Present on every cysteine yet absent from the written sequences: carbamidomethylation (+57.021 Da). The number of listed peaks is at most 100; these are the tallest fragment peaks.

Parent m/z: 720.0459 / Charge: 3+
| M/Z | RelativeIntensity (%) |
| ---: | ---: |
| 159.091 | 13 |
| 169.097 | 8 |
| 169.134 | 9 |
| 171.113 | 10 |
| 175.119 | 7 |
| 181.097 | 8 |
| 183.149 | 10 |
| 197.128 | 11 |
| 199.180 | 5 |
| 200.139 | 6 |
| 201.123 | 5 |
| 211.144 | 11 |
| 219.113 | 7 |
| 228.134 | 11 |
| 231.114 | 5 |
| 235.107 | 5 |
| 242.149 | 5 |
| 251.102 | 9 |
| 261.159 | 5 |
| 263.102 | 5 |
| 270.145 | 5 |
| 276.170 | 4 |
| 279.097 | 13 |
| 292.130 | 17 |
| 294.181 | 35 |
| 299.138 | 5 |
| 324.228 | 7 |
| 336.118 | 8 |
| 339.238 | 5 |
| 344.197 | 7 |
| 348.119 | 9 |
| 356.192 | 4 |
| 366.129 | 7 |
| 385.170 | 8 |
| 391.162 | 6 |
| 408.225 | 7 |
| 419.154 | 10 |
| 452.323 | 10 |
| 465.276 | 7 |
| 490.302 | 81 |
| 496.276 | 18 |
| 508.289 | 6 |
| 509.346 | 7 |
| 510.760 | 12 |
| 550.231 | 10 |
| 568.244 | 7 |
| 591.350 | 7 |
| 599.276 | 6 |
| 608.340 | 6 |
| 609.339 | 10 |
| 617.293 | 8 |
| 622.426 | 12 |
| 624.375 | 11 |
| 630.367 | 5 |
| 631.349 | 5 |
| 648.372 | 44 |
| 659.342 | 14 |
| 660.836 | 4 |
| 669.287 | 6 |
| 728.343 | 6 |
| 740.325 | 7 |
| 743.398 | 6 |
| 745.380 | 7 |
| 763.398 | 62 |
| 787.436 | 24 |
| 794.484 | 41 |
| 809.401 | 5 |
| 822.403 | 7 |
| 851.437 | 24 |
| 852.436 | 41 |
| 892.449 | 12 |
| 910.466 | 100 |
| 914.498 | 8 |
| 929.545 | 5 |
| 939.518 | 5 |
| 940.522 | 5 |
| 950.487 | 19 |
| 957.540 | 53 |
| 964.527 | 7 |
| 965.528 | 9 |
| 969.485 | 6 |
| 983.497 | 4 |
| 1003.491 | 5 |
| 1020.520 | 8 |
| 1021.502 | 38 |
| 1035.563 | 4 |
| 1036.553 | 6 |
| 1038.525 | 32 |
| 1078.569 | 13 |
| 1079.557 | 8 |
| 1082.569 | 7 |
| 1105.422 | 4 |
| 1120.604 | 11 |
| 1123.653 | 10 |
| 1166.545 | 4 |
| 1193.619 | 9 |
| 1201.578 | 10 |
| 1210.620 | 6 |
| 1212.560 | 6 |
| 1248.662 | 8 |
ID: AVKPLLGDYYQFDGTPVFK
Certainty: very high
Mods: none; Formula: C104H152N22O28; Mass error: +0.6 ppm; Backbone bonds with an ion: 13 of 18; Residues whose order the peaks leave open: A1-V2, K3-L5, G7-D8, F18-K19
Annotation: 171.11 b2; 183.15 int(PL-28); 197.13 y3^2; 211.14 int(PL); 235.11 int(FD-28); 251.10 int(DY-28); 263.10 int(FD); 276.17 y2-18; 279.10 int(DY); 292.13 int(YQ); 294.18 y2; 324.23 int(PLL); 336.12 int(GDY); 339.24 int(KPL); 344.20 int(PVF); 391.16 int(QFD); 452.32 int(KPLL); 490.30 y4; 496.28 int(PLLGD); 509.35 b5; 510.76 y9-18^2; 591.35 y5; 622.43 b6; 631.35 y6-17; 648.37 y6; 659.34 int(PLLGDY); 745.38 y7-18; 763.40 y7; 794.48 b8; 892.45 y8-18; 910.47 y8; 929.55 a9; 940.52 b9-17; 957.54 b9; 1020.52 y9-18; 1021.50 y9-17; 1038.53 y9; 1120.60 b10; 1201.58 y10; 1248.66 b11

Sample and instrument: Origin (species): Nicotiana benthamiana. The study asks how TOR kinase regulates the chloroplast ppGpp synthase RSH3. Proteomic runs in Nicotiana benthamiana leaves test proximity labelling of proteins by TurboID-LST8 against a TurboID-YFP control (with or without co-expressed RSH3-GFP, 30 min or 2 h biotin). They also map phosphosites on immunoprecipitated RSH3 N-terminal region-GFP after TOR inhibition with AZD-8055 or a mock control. Recorded for this sample: material: leaf; treatment: biotin labelling; extract: streptavidin enrichment of biotinylated proteins. Peptides were produced with trypsin as the protease. The peptide ions were fragmented by HCD; the mass spectrometer was Q Exactive.